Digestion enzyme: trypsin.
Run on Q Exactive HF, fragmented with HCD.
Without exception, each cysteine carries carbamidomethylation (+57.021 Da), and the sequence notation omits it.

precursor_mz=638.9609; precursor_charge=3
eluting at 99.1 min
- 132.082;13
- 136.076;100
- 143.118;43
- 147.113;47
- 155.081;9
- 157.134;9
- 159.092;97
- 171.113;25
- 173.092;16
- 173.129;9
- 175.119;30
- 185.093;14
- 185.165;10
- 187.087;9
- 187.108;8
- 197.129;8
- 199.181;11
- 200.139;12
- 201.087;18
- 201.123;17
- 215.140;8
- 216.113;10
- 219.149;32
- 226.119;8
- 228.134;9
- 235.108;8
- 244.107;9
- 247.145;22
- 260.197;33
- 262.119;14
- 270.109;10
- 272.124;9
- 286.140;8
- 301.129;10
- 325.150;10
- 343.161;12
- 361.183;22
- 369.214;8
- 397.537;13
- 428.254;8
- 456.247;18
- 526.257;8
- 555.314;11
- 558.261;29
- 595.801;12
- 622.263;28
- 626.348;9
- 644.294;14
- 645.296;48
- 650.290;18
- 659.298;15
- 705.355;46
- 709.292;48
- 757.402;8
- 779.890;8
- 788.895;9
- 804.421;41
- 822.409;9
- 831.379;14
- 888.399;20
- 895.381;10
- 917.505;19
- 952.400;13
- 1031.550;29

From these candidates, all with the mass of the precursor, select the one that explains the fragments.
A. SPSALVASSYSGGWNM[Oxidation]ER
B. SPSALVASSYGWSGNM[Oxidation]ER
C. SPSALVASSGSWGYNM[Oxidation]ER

The peptide is SPSALVASSYGWSGNM[Oxidation]ER (B).

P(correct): 99%
Peaks accounted for: 136.076 = imm(Y), 159.092 = imm(W), 645.296 = y6-CH4SO, 709.292 = y6, 175.119 = y1, 558.261 = y5-CH4SO, 622.263 = y5, 888.399 = y8-CH4SO, 456.247 = b5, 185.093 = b2, 831.379 = y7-CH4SO, 952.400 = y8, 343.161 = b4, 555.314 = b6, 325.150 = b4-H2O, 895.381 = y7, 272.124 = b3, 626.348 = b7, 428.254 = a5, 369.214 = internal-PSAL